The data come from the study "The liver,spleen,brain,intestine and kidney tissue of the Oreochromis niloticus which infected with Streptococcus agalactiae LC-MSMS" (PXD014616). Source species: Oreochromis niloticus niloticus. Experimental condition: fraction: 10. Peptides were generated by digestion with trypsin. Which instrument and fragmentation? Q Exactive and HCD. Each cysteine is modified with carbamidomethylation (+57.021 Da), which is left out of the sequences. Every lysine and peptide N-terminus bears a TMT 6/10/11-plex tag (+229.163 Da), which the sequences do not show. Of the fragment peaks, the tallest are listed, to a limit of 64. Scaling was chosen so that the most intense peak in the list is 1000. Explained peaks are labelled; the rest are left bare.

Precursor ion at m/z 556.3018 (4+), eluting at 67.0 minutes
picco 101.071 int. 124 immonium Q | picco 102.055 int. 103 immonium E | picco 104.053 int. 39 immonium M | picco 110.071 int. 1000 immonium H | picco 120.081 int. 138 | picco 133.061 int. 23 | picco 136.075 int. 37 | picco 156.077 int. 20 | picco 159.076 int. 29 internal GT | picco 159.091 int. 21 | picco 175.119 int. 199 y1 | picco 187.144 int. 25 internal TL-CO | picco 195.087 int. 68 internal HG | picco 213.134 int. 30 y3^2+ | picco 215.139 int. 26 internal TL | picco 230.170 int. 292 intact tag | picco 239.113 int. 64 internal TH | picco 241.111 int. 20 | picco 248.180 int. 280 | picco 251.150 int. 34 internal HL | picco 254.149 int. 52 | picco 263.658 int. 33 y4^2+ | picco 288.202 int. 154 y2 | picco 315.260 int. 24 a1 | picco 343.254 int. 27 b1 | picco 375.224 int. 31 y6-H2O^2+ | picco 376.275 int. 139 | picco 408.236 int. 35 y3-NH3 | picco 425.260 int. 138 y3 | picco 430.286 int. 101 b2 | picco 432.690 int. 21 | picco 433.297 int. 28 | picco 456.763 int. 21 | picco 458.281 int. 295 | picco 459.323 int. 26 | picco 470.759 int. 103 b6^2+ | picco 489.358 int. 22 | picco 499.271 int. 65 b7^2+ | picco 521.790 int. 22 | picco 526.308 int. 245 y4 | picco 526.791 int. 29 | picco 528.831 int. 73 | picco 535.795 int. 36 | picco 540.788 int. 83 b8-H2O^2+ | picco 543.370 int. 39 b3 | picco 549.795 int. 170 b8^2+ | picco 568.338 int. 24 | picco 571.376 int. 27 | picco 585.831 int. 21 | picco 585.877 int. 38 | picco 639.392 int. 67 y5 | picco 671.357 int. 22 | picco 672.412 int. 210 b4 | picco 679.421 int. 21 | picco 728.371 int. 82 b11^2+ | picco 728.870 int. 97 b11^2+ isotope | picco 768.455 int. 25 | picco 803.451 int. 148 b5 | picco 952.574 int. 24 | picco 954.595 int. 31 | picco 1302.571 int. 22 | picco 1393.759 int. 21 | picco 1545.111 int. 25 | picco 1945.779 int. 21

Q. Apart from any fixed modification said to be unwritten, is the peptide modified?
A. Modifications to report: none.

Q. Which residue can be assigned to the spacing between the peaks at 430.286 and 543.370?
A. Taking the difference yields 113.084, in agreement with leucine or isoleucine (L/I), residue mass 113.084.

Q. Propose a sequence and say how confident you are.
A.
1. ISIEMHGTLEDQLTHLR [99%]

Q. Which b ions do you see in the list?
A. b1, b2, b3, b4, b5, b6, b7, b8 and b11.

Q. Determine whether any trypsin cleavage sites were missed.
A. Missed cleavages: none.